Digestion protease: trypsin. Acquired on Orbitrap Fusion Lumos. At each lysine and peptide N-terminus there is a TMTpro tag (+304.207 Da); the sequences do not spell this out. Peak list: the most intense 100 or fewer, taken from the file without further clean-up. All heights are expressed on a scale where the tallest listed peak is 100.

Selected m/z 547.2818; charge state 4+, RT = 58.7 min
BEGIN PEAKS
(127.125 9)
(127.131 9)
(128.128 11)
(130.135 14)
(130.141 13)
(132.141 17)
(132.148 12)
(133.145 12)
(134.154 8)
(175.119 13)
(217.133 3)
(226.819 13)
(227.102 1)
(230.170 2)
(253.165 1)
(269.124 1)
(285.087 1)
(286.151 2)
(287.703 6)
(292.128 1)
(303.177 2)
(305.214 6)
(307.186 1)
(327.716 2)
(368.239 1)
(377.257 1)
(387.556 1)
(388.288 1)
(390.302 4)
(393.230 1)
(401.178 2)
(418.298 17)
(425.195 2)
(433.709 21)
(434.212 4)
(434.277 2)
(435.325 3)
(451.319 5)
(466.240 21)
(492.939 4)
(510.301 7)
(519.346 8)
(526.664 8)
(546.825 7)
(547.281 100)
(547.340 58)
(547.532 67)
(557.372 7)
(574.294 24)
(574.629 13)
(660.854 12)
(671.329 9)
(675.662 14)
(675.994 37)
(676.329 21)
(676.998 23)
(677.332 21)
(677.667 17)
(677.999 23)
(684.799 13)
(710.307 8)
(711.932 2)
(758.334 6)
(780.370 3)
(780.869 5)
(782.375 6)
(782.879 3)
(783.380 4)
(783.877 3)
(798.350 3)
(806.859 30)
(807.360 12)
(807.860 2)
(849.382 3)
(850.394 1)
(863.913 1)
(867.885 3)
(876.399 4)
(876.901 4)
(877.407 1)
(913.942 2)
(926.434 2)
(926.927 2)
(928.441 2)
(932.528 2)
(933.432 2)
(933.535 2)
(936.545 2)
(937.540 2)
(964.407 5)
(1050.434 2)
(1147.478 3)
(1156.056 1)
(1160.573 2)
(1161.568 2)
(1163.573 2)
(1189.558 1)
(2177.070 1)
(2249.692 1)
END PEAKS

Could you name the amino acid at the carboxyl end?
Arginine, symbol R.

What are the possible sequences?
- LRPFSNWDREDYQR: firm

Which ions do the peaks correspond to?
547.281 p++++ | 547.532 p++++ iso1 | 806.859 y12++ | 574.294 b11+++ | 433.709 y6++ | 466.240 y3 | 132.141 reporter ion | 418.298 b1 | 130.135 reporter ion | 574.629 b11+++ iso1 | 684.799 y10++ | 130.141 reporter ion | 175.119 y1 | 807.360 y12++ iso1 | 660.854 b8++ | 132.148 reporter ion | 133.145 reporter ion | 128.128 reporter ion | 127.125 reporter ion | 127.131 reporter ion | 671.329 b13+++ | 134.154 reporter ion | 710.307 y5 | 557.372 b2-NH3 | 510.301 b6++ | 758.334 y11++ | 287.703 b2++ | 305.214 intact tag | 964.407 y7-NH3 | 434.212 y6++ iso1 | 390.302 a1 | 492.939 b9+++ | 876.399 y13-NH3++ | 876.901 y13-NH3++ iso1 | 849.382 y6-NH3 | 798.350 y12-NH3++ | 425.195 y6-NH3++ | 807.860 y12++ iso2 | 327.716 b3-NH3++ | 401.178 internal DRE | 286.151 y2-NH3 | 303.177 y2 | 877.407 y13-NH3++ iso2 | 292.128 internal YQ

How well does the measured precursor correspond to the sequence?
-0.4 ppm, based on a calculated m/z of 547.2820.

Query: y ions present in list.
y1, y2, y3, y5, y6, y10, y11 and y12.